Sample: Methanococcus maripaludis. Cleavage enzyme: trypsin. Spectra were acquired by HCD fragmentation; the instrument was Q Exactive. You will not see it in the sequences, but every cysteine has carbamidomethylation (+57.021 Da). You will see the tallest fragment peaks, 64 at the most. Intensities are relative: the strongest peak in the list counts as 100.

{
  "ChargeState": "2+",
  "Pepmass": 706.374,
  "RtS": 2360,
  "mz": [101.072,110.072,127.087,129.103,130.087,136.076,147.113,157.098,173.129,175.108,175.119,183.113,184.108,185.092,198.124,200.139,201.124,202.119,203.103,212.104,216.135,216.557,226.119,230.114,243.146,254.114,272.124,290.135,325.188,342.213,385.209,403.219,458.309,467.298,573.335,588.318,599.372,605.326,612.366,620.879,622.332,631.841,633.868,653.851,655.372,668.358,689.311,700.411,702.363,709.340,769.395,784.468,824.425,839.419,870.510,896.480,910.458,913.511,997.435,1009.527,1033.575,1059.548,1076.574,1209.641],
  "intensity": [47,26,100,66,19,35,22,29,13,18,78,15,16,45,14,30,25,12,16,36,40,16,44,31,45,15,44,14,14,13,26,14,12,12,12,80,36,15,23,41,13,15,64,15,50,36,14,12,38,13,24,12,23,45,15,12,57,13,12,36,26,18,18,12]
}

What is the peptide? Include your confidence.
TTSLVAHNPACIK
Confidence: very high
Could also be: none

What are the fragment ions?
110.072 imm(H)
129.103 y1-H2O
130.087 y1-NH3
147.113 y1
175.108 a2
185.092 b2-H2O
203.103 b2
272.124 b3-H2O
290.135 b3
385.209 b4-H2O
403.219 b4
588.318 y5
605.326 y11^2
702.363 y6
824.425 b8
839.419 y7
910.458 y8
1009.527 y9
1209.641 y11

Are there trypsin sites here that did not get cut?
No missed sites.

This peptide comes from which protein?
Small ribosomal subunit protein uS17 (rps17, Q6LXE4), residues 66 to 78.

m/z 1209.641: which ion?
The ion observed at m/z 1209.641 is y11. It represents the last 11 residues (SLVAHNPACIK), charge 1+.